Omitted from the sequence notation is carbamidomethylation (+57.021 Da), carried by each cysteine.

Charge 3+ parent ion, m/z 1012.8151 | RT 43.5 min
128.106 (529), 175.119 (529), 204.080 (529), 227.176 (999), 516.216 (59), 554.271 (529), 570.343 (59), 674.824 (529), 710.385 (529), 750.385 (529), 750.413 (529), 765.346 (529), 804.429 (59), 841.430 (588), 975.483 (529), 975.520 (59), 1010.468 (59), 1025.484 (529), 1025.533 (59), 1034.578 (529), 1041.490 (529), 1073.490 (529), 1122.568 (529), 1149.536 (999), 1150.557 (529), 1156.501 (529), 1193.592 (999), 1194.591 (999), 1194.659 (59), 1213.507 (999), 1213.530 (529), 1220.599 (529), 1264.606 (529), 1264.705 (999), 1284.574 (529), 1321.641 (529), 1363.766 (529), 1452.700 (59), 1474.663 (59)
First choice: no confident match
Observed mass: 3035.423 Da

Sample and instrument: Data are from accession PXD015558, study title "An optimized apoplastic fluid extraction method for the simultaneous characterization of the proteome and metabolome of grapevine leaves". The sample analysed here came from Vitis vinifera. Experimental condition: material: leaf apoplastic fluid; extract: apoplastic proteins, methanol/ammonium acetate precipitated, in-gel trypsin digest. Proteins were cut into peptides with trypsin. The experiment used TripleTOF 6600 as its mass spectrometer.